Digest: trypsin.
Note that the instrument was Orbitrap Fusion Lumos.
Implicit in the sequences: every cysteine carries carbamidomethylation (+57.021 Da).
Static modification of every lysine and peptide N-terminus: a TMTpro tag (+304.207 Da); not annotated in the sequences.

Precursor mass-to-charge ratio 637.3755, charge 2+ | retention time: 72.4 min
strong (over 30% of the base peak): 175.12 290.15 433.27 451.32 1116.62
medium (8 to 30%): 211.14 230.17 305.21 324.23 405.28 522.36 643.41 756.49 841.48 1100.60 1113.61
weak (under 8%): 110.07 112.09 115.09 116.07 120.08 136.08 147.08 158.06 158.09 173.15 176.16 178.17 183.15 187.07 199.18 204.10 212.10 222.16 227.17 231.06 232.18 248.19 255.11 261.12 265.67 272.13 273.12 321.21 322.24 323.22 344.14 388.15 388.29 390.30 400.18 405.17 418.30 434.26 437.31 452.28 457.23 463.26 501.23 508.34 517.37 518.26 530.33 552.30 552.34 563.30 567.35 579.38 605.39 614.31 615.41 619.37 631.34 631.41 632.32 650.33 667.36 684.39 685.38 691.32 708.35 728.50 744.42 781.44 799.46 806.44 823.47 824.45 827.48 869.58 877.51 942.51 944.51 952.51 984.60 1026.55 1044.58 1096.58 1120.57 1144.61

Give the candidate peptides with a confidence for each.
1) QPLLLDDR [confident, 99%]

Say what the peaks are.
imm. R-NH3 = 112.09, y1-NH3 = 158.09, y1 = 175.12, y2-H2O = 272.13, y2-NH3 = 273.12, y2 = 290.15, intact tag = 305.21, int(PLL) = 324.23, int(LDD) = 344.14, y3-NH3 = 388.15, y3 = 405.17, a1 = 405.28, b1 = 433.27, int(PLLL) = 437.31, int(LLDD) = 457.23, y4-NH3 = 501.23, y4 = 518.26, b2 = 530.33, int(PLLLD) = 552.34, y5-NH3 = 614.31, a3 = 615.41, y5 = 631.34, b3 = 643.41, int(PLLLDD) = 667.36, a4 = 728.50, y6 = 744.42, b4 = 756.49, y7-H2O = 823.47, y7-NH3 = 824.45, y7 = 841.48, b5 = 869.58, b6 = 984.60